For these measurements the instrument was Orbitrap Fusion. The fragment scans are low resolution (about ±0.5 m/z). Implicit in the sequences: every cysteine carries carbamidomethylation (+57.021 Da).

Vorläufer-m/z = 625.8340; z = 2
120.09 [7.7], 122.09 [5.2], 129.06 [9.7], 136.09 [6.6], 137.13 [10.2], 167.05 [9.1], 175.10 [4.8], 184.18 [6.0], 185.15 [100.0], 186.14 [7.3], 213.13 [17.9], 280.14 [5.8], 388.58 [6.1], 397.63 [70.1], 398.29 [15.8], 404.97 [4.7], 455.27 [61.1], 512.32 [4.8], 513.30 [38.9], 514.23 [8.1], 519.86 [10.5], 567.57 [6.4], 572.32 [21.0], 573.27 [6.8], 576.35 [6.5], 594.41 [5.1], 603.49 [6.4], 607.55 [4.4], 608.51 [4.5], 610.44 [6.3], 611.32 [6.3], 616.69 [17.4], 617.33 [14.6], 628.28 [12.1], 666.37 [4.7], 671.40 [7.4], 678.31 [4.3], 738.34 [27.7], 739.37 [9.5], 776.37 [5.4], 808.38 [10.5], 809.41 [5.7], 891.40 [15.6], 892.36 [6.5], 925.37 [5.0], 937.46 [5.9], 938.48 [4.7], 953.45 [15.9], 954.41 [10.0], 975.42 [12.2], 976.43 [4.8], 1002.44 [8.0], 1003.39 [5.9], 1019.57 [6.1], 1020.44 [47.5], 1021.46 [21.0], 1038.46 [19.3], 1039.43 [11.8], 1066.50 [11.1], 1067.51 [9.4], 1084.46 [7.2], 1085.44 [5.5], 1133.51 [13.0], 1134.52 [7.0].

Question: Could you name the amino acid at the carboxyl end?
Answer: Arginine (R)

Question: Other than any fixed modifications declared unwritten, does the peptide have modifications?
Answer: Yes, the peptide has a heavy SILAC label on R5 and a heavy SILAC label on R10.

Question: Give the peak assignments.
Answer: 513.30: y4 | 628.28: y5 | 397.63: y6++ | 455.27: y7++ | 1038.46: y8 | 519.86: y8++ | 576.35: y9++ | 213.13: b2 | 738.34: b6 | 953.45: b8 | 1066.50: b9 | 167.05: y1-H2O | 280.14: y2-H2O | 610.44: y5-H2O | 776.37: y6-H2O | 891.40: y7-H2O | 1020.44: y8-H2O | 1133.51: y9-H2O | 808.38: b7-NH3 | 185.15: y1 or a2 | 616.69: parent-H2O++ | 514.23: y4 isotope | 739.37: b6 isotope | 809.41: b7-NH3 isotope | 954.41: b8 isotope | 1039.43: y8 isotope | 1067.51: b9 isotope

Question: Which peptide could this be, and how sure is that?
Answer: {"VIEDR(+10.01)DSQLR(+10.01)": "confident"}

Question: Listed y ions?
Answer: y4, y5, y6, y7, y8 and y9.

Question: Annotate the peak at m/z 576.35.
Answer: m/z 576.35, ion y9++, the last 9 residues (IEDRDSQLR), charge 2+.

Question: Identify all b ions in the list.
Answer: b2, b6, b8 and b9.

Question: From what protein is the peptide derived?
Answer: Nuclear pore complex protein Nup93 (NUP93, Q8N1F7), residues 777 to 786.